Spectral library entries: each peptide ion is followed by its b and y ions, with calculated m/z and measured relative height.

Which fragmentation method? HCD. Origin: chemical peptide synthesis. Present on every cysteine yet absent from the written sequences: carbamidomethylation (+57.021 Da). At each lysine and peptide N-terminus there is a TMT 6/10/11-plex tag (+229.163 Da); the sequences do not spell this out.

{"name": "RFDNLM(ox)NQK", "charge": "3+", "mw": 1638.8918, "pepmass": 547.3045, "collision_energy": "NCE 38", "ms2": [[193.639,50,"b1 2+"],[324.687,999,"b3 2+"],[376.276,629,"y1"],[381.708,270,"b4 2+"],[438.250,160,"b5 2+"],[504.334,210,"y2"],[511.768,70,"b6 2+"],[618.377,400,"y3"],[632.819,30,"b8 2+"],[648.367,110,"b3"],[762.410,90,"b4"],[765.413,50,"y4"],[875.494,70,"b5"]]}

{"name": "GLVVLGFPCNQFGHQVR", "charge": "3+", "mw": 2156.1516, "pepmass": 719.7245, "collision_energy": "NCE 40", "ms2": [[175.119,170,"y1"],[270.156,20,"y4 2+"],[274.187,80,"y2"],[287.192,100,"b1"],[298.667,10,"y5 2+"],[400.276,460,"b2"],[402.246,100,"y3"],[499.344,989,"b3"],[539.305,90,"y4"],[573.267,10,"y9 2+"],[596.326,250,"y5"],[598.413,999,"b4"],[621.793,30,"y10 2+"],[711.497,290,"b5"],[743.395,190,"y6"],[768.518,609,"b6"],[871.453,80,"y7"],[915.586,70,"b7"],[985.496,120,"y8"],[1145.527,70,"y9"],[1242.580,110,"y10"]]}

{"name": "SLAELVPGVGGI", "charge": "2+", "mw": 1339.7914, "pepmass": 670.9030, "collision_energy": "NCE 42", "ms2": [[132.102,70,"y1"],[189.123,50,"y2"],[246.145,70,"y3"],[317.202,90,"b1"],[345.213,30,"y4"],[402.235,20,"y5"],[430.286,130,"b2"],[499.287,250,"y6"],[501.323,190,"b3"],[630.366,999,"b4"],[743.450,569,"b5"],[842.518,140,"b6"],[996.593,10,"b8"]]}

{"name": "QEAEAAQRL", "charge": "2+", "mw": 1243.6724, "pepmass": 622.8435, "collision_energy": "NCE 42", "ms2": [[132.102,50,"y1"],[288.203,110,"y2"],[358.229,440,"b1"],[416.262,40,"y3"],[487.271,490,"b2"],[557.296,100,"b8 2+"],[558.308,569,"b3"],[687.351,999,"b4"],[758.388,919,"b5"],[829.425,420,"b6"],[887.458,190,"y8"],[957.484,190,"b7"]]}

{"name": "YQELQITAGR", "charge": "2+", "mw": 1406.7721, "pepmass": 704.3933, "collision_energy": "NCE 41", "ms2": [[175.119,470,"y1"],[232.140,110,"y2"],[303.178,150,"y3"],[393.234,370,"b1"],[404.225,160,"y4"],[517.309,100,"y5"],[521.292,370,"b2"],[645.368,90,"y6"],[650.335,999,"b3"],[758.452,240,"y7"],[763.419,490,"b4"],[887.495,90,"y8"],[891.477,490,"b5"],[1004.561,50,"b6"],[1015.553,130,"y9"],[1105.609,20,"b7"]]}

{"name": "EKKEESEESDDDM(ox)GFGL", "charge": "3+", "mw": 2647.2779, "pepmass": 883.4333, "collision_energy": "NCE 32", "ms2": [[132.102,92,"y1"],[189.123,278,"y2"],[336.192,130,"y3"],[358.739,19,"b2 2+"],[359.213,37,"b1"],[393.213,37,"y4"],[537.368,19,"b3 2+"],[540.249,19,"y5"],[601.889,111,"b4 2+"],[666.411,185,"b5 2+"],[709.927,74,"b6 2+"],[774.448,185,"b7 2+"],[838.969,333,"b8 2+"],[882.485,130,"b9 2+"],[939.999,425,"b10 2+"],[997.512,444,"b11 2+"],[1055.026,999,"b12 2+"],[1128.543,203,"b13 2+"],[1157.054,611,"b14 2+"],[1230.588,55,"b15 2+"],[1259.099,55,"b16 2+"]]}

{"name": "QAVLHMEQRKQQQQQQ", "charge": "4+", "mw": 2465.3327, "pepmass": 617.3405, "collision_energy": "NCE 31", "ms2": [[147.076,411,"y1"],[275.135,59,"y2"],[358.229,59,"b1"],[389.742,588,"b5 2+"],[429.266,294,"b2"],[455.263,118,"b6 2+"],[519.784,118,"b7 2+"],[528.334,646,"b3"],[603.350,118,"b11 3+"],[609.314,646,"y12 3+"],[641.418,999,"b4"],[646.037,235,"b12 3+"],[647.009,59,"y13 3+"],[688.723,470,"b13 3+"],[714.897,176,"y9 2+"],[731.409,940,"b14 3+"],[774.095,881,"b15 3+"],[779.418,353,"y10 2+"],[844.939,764,"y11 2+"],[913.468,294,"y12 2+"]]}

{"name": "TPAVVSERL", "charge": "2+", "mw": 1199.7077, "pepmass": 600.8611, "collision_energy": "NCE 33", "ms2": [[132.102,20,"y1"],[288.203,210,"y2"],[331.218,999,"b1"],[417.246,30,"y3"],[435.756,40,"y8 2+"],[499.308,90,"b3"],[504.278,50,"y4"],[535.314,390,"b8 2+"],[598.376,280,"b4"],[603.346,60,"y5"],[697.445,240,"b5"],[702.414,40,"y6"],[773.452,30,"y7"],[784.477,70,"b6"],[870.504,939,"y8"],[913.519,130,"b7"]]}

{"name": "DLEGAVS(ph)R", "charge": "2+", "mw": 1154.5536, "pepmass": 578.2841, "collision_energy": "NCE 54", "ms2": [[175.119,160,"y1"],[345.197,999,"b1"],[458.281,330,"b2"],[587.324,320,"b3"],[644.345,360,"b4"],[715.382,60,"b5"]]}

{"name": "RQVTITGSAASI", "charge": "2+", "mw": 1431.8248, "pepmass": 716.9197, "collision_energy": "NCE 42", "ms2": [[132.102,280,"y1"],[219.134,470,"y2"],[290.171,20,"y3"],[386.271,140,"b1"],[464.793,260,"b6 2+"],[493.303,569,"b7 2+"],[514.330,90,"b2"],[536.819,999,"b8 2+"],[572.338,340,"b9 2+"],[607.856,100,"b10 2+"],[613.398,40,"b3"],[651.372,10,"b11 2+"],[714.446,120,"b4"],[827.530,70,"b5"],[928.578,20,"b6"],[985.599,60,"b7"],[1072.631,100,"b8"],[1143.668,60,"b9"],[1214.705,10,"b10"]]}

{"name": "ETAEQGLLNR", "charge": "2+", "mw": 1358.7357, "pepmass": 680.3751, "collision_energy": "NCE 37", "ms2": [[175.119,420,"y1"],[289.162,60,"y2"],[359.213,300,"b1"],[402.246,50,"y3"],[460.260,170,"b2"],[515.330,40,"y4"],[531.298,230,"b3"],[572.352,120,"y5"],[660.340,470,"b4"],[700.410,330,"y6"],[788.399,270,"b5"],[829.453,110,"y7"],[845.420,999,"b6"],[900.490,230,"y8"],[958.504,579,"b7"],[1001.537,599,"y9"],[1071.588,150,"b8"],[1185.631,250,"b9"]]}

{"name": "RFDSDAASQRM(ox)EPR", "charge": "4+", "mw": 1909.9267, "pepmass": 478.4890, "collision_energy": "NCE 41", "ms2": [[175.119,230,"y1"],[193.639,60,"b1 2+"],[267.173,20,"b2 2+"],[272.172,999,"y2"],[324.687,589,"b3 2+"],[368.203,30,"b4 2+"],[386.271,20,"b1"],[401.214,40,"y3"],[416.708,30,"y6 2+"],[425.716,609,"b5 2+"],[455.235,140,"b10 3+"],[461.235,230,"b6 2+"],[496.754,190,"b7 2+"],[504.247,10,"b11 3+"],[531.261,80,"y9 2+"],[540.270,80,"b8 2+"],[547.261,10,"b12 3+"],[548.250,20,"y4"],[604.299,70,"b9 2+"],[648.367,10,"b3"],[850.426,20,"b5"],[921.463,20,"b6"],[992.500,10,"b7"]]}